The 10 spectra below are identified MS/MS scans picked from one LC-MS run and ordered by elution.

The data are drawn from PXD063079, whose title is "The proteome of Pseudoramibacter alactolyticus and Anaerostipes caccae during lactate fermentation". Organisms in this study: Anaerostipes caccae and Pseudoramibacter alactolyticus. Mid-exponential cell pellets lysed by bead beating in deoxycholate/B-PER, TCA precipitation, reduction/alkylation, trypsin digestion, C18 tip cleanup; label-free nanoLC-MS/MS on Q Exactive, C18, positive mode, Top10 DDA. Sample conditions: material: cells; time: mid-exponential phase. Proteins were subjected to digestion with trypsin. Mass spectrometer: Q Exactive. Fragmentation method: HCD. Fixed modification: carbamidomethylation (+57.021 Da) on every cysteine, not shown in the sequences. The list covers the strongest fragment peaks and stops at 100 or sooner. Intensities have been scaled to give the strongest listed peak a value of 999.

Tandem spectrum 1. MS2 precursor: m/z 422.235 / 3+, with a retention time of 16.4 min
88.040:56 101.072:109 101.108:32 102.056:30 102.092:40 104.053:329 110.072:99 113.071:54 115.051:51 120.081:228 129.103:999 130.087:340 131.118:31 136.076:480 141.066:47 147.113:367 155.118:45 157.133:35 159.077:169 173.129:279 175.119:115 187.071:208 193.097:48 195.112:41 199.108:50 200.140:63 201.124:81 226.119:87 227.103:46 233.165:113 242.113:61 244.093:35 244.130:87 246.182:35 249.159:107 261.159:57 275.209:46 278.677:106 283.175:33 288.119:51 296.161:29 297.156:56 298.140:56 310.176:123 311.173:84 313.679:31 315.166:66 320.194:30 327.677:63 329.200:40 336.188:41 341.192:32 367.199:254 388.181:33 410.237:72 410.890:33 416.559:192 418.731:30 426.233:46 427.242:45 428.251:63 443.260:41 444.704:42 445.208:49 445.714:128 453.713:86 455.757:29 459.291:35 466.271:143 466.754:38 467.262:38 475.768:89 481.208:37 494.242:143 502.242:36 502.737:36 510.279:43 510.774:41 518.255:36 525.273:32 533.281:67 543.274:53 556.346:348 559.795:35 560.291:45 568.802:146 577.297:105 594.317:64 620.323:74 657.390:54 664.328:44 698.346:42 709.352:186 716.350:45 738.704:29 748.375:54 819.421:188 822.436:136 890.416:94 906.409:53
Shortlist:
  KADKLDQVGYK, secure, 99%
Molecular formula: C56H93N15O18
Peaks accounted for: y1 (147.113), y2 (310.176), y3 (367.199), y4 (466.271), y5 (594.317), y6 (709.352), y7 (822.436), y8(2+) (475.768), y9(2+) (533.281), y10(2+) (568.802), b2 (200.140), b3 (315.166), b4 (443.260), b5 (556.346), b5(2+) (278.677), b6(2+) (336.188), b10(2+) (559.795), y1-H2O (129.103), y1-NH3 (130.087), y5-NH3 (577.297), y8-NH3(2+) (467.262), y10-NH3(2+) (560.291), b3-H2O (297.156), b3-NH3 (298.140), b4-NH3 (426.233), b6-NH3(2+) (327.677), a1 (101.108), prec-NH3(3+) (416.559), ADKL internal (428.251), immonium D (88.040), immonium Q (101.072), immonium Y (136.076)

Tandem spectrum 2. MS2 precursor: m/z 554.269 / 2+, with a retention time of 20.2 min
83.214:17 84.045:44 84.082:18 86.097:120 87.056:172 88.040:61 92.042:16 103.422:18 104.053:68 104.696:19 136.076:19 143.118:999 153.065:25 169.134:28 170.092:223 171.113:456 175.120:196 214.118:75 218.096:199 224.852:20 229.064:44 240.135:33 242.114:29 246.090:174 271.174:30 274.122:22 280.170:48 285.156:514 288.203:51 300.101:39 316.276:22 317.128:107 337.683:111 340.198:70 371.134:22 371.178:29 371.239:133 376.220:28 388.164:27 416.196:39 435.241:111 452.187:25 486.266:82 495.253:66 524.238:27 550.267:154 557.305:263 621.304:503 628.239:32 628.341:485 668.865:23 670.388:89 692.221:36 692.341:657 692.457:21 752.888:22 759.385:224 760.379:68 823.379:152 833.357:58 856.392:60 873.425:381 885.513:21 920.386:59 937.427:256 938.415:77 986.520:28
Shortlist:
  AVNMAADM(ox)IR, secure, 99%
Molecular formula: C44H78N14O15S2
Peaks accounted for: y1 (175.120), y2 (288.203), y3 (435.241), y4 (550.267), y5 (621.304), y6 (692.341), y7 (823.379), y8 (937.427), b2 (171.113), b3 (285.156), b4 (416.196), y2-NH3 (271.174), y3-CH4SO (371.239), y4-CH4SO (486.266), y5-CH4SO (557.305), y6-CH4SO (628.341), y7-CH4SO (759.385), y8-CH4SO (873.425), y8-NH3 (920.386), a2 (143.118), VN internal (214.118), NM-CO internal (218.096), NM internal (246.090), MAA internal (274.122), NMA internal (317.128), NMAA internal (388.164), immonium L/I (86.097), immonium N (87.056), immonium D (88.040), immonium M (104.053)

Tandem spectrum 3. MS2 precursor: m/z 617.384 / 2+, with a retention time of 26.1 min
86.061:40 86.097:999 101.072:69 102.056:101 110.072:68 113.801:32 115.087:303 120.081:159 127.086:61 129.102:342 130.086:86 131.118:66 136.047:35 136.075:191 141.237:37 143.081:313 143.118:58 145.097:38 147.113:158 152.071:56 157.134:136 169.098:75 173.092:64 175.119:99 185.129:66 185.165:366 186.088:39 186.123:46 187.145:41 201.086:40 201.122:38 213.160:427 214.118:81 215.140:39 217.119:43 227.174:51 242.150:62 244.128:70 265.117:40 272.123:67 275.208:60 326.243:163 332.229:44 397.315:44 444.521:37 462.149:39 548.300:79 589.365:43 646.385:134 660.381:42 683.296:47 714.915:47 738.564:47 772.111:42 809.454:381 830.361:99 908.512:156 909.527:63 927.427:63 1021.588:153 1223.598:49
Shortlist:
  VLLVYGGGSIKK, secure, 99%
Molecular formula: C58H100N14O15
Peaks accounted for: y1 (147.113), y2 (275.208), y6 (589.365), y7 (646.385), y8 (809.454), y9 (908.512), y10 (1021.588), b2 (213.160), b3 (326.243), y1-H2O (129.102), y1-NH3 (130.086), a2 (185.165), SI internal (201.122), LL internal (227.174), immonium L/I (86.097), immonium Y (136.075)

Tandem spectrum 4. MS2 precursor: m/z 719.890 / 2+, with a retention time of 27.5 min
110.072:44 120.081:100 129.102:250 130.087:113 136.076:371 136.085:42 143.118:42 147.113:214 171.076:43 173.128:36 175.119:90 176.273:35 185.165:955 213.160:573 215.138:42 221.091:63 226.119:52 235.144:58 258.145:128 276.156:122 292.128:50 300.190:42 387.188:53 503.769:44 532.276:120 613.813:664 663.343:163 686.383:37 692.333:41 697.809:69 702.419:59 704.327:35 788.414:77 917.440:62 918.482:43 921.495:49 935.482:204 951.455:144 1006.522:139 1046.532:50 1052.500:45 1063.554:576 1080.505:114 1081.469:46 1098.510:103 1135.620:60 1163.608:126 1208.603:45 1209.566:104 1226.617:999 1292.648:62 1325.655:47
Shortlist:
  IVYGAFNRIEEK, secure, 99%
Molecular formula: C66H103N17O19
Peaks accounted for: y1 (147.113), y2 (276.156), y6 (788.414), y7 (935.482), y8 (1006.522), y8(2+) (503.769), y9 (1063.554), y9(2+) (532.276), y10 (1226.617), y10(2+) (613.813), y11(2+) (663.343), b2 (213.160), b8 (921.495), b10 (1163.608), b11 (1292.648), y1-H2O (129.102), y1-NH3 (130.087), y2-H2O (258.145), y3-H2O (387.188), y7-NH3 (918.482), y9-NH3 (1046.532), y10-H2O (1208.603), y10-NH3 (1209.566), a2 (185.165), a10 (1135.620), YG internal (221.091), YGA internal (292.128), immonium F (120.081), immonium Y (136.076)

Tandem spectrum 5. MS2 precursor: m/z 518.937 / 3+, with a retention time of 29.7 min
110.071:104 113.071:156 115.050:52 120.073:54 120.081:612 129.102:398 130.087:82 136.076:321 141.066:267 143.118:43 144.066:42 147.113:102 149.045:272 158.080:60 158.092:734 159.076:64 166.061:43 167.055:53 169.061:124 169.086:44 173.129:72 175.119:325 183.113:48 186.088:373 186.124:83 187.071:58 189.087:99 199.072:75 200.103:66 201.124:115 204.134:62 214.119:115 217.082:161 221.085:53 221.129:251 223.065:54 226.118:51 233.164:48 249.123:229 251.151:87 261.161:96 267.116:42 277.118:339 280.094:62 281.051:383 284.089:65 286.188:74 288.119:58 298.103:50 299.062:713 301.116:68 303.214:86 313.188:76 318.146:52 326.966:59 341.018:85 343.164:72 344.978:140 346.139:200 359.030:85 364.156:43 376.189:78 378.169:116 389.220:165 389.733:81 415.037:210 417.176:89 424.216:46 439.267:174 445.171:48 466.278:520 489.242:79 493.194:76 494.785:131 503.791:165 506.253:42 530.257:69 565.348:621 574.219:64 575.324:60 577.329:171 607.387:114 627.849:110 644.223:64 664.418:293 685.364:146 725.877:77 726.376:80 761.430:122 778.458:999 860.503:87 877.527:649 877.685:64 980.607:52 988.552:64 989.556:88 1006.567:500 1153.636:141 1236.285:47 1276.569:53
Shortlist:
  NADTFEVNVVYKR, secure, 99%
Molecular formula: C69H107N19O22
Peaks accounted for: y1 (175.119), y2 (303.214), y3 (466.278), y4 (565.348), y5 (664.418), y6 (778.458), y6(2+) (389.733), y7 (877.527), y7(2+) (439.267), y8 (1006.567), y8(2+) (503.791), y9 (1153.636), y9(2+) (577.329), y10(2+) (627.849), y11(2+) (685.364), b2 (186.088), b3 (301.116), y2-NH3 (286.188), y6-NH3 (761.430), y7-NH3 (860.503), y8-H2O (988.552), y8-NH3 (989.556), y8-H2O(2+) (494.785), b2-NH3 (169.061), b3-NH3 (284.089), a2 (158.092), AD-CO internal (159.076), VN-CO internal (186.124), AD internal (187.071), DT-CO internal (189.087), DT-H2O internal (199.072), VN internal (214.119), DT internal (217.082), TF-CO internal (221.129), TF internal (249.123), FE internal (277.118), ADT internal (288.119), VNV internal (313.188), EVN internal (343.164), FEV internal (376.189), TFE internal (378.169), DTFE internal (493.194), immonium F (120.081), immonium Y (136.076)

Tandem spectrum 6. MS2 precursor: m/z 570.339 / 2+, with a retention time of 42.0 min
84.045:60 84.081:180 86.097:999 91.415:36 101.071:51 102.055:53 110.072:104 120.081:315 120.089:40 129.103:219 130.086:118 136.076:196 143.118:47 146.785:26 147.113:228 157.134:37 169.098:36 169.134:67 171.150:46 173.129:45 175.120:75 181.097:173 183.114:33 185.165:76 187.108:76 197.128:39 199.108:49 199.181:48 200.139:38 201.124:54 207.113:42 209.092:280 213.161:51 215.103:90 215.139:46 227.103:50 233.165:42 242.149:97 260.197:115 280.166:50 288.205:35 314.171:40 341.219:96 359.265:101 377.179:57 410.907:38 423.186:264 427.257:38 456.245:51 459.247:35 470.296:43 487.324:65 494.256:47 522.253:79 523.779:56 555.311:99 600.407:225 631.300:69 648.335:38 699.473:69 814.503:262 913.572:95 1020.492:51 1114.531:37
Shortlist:
  EPVDVLQVIK, secure, 99%
Molecular formula: C52H90N12O16
Peaks accounted for: y1 (147.113), y2 (260.197), y3 (359.265), y4 (487.324), y5 (600.407), y6 (699.473), y7 (814.503), y8 (913.572), b2 (227.103), y1-H2O (129.103), y1-NH3 (130.086), y4-NH3 (470.296), b2-H2O (209.092), b4-H2O (423.186), b5-H2O (522.253), a1 (102.055), a2 (199.108), PV-CO internal (169.134), VL-CO internal (185.165), VD-CO internal (187.108), PV internal (197.128), VL internal (213.161), VD internal (215.103), LQ internal (242.149), VDV internal (314.171), VLQ internal (341.219), VDVL internal (427.257), DVLQ internal (456.245), immonium E-H2O (84.045), immonium K-NH3 (84.081), immonium L/I (86.097), immonium Q (101.071)

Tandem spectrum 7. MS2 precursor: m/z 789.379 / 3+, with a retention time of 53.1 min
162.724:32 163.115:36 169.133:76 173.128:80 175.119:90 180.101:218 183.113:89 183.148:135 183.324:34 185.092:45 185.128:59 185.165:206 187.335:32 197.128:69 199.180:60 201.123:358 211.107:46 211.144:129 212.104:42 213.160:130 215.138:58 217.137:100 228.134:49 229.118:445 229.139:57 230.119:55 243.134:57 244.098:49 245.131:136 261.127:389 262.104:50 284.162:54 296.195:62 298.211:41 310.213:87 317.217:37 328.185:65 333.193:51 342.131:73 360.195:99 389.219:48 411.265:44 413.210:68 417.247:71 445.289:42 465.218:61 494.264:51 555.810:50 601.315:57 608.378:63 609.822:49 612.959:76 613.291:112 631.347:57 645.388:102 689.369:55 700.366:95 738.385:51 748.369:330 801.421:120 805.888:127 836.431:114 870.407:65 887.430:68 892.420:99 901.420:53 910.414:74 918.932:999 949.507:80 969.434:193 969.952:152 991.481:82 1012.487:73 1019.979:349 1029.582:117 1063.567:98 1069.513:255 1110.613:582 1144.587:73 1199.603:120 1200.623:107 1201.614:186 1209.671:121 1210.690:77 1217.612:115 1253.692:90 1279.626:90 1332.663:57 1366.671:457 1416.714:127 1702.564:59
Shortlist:
  VEVTTPEDYMGDVIGDINSRR, probable, 90%
Molecular formula: C99H160N28O37S
Peaks accounted for: y1 (175.119), y5 (645.388), y9 (1029.582), y10 (1144.587), y11 (1201.614), y11(2+) (601.315), y12 (1332.663), y13(2+) (748.369), y14(2+) (805.888), y15(2+) (870.407), y16(2+) (918.932), y18(2+) (1019.979), y19(2+) (1069.513), b2 (229.118), b3 (328.185), y16-NH3(2+) (910.414), b2-H2O (211.107), a2 (201.123), PED internal (342.131)

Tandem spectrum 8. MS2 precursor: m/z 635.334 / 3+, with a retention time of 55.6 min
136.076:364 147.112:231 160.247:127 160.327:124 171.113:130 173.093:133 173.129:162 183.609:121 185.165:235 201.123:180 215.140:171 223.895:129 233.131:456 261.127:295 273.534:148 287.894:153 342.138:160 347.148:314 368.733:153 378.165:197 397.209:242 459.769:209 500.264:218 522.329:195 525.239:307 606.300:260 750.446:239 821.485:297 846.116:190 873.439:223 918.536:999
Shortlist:
  M(ox)IYTVTFNPAIDYVIK, probable, 90%
Molecular formula: C90H138N18O25S
Peaks accounted for: y1 (147.112), y4 (522.329), y6 (750.446), y7 (821.485), y8 (918.536), y8(2+) (459.769), b2 (261.127), b4 (525.239), b5-H2O (606.300), a2 (233.131), TV-CO internal (173.129), TV internal (201.123), DYV internal (378.165), PAID internal (397.209), immonium Y (136.076)

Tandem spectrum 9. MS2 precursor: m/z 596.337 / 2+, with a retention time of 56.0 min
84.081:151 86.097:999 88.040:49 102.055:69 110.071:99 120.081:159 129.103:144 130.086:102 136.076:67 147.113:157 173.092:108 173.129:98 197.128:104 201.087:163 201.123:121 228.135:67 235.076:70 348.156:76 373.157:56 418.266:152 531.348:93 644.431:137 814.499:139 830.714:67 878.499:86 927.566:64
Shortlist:
  EALSM(ox)LLSALK, secure, 99%
Molecular formula: C52H94N12O17S
Peaks accounted for: y1 (147.113), y4 (418.266), y5 (531.348), y6 (644.431), y8 (878.499), b2 (201.087), y1-H2O (129.103), y1-NH3 (130.086), y8-CH4SO (814.499), a1 (102.055), a2 (173.092), LS-CO internal (173.129), LS internal (201.123), SM(ox) internal (235.076), LSM(ox) internal (348.156), immonium K-NH3 (84.081), immonium L/I (86.097)

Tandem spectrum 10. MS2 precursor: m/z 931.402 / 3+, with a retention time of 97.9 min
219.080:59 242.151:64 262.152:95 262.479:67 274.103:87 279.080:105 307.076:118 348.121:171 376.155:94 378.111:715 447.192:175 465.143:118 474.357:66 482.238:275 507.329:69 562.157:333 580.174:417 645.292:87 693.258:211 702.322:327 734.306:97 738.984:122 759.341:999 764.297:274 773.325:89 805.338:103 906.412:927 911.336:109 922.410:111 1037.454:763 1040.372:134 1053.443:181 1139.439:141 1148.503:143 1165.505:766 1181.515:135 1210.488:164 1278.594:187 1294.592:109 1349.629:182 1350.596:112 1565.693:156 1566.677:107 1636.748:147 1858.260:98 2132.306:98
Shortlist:
  CYASDIAM(ox)EVASEAIQMFGGYGYSR, probable, 90%
Molecular formula: C120H178N30O41S3
Peaks accounted for: y2 (262.152), y4 (482.238), y5 (645.292), y6 (702.322), y7 (759.341), y8 (906.412), y9 (1037.454), y10 (1165.505), y11 (1278.594), y12 (1349.629), y14 (1565.693), y15 (1636.748), AM(ox) internal (219.080), IQ internal (242.151), ASD internal (274.103), AM(ox)E internal (348.121), M(ox)EV internal (376.155), DIAM(ox) internal (447.192)